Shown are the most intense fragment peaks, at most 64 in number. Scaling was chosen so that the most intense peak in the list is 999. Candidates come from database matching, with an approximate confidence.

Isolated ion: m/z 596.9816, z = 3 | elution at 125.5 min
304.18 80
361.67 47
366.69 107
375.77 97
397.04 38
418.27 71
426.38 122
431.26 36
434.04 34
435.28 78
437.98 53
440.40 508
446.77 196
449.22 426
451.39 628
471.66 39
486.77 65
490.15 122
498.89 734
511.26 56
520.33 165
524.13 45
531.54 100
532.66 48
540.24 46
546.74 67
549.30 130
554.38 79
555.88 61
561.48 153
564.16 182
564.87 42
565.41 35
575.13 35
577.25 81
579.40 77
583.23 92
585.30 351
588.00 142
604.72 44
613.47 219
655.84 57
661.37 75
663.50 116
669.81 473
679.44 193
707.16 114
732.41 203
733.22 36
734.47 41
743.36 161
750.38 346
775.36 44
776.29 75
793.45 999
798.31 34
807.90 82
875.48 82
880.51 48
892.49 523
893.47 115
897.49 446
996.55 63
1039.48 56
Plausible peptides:
* (tmtpro)-IMNSFVNDIFER 99%
Theoretical neutral mass: 1787.9201 Da
Precursor error: +1.6 ppm
Cleavages seen: 11 of 11
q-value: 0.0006
Neutral mass: 1787.923 Da
Residues the ladder does not order: none
Annotated peaks:
304.18 80 y2
361.67 47 n/a
366.69 107 n/a
375.77 97 b4(2+)
397.04 38 n/a
418.27 71 b1
426.38 122 n/a
431.26 36 n/a
434.04 34 n/a
435.28 78 n/a
437.98 53 n/a
440.40 508 n/a
446.77 196 y7(2+)
449.22 426 n/a
451.39 628 y3
471.66 39 n/a
486.77 65 n/a
490.15 122 n/a
498.89 734 b6(2+)
511.26 56 n/a
520.33 165 y8(2+)
524.13 45 n/a
531.54 100 n/a
532.66 48 n/a
540.24 46 n/a
546.74 67 n/a
549.30 130 b2
554.38 79 n/a
555.88 61 n/a
561.48 153 n/a
564.16 182 y9(2+) or y4
564.87 42 n/a
565.41 35 n/a
575.13 35 n/a
577.25 81 n/a
579.40 77 n/a
583.23 92 n/a
585.30 351 n/a
588.00 142 n/a
604.72 44 n/a
613.47 219 b8(2+)
655.84 57 n/a
661.37 75 n/a
663.50 116 b3
669.81 473 b9(2+)
679.44 193 y5
707.16 114 n/a
732.41 203 b4-H2O
733.22 36 b4-H2O 13C
734.47 41 n/a
743.36 161 b10(2+)
750.38 346 b4
775.36 44 n/a
776.29 75 n/a
793.45 999 y6
798.31 34 n/a
807.90 82 b11(2+)
875.48 82 y7-NH3
880.51 48 b5-NH3
892.49 523 y7
893.47 115 y7 13C
897.49 446 b5
996.55 63 b6
1039.48 56 y8

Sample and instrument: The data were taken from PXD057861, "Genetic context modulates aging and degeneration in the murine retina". The sample was taken from Mus musculus. Sample conditions: material: retina; mixed conditions: nine mouse strains at 4, 12 and 18 months, both sexes, plus pooled carrier channel. Digestion was done with trypsin. Acquired on Orbitrap Eclipse with CID. Fragment m/z values are accurate only to about 0.5.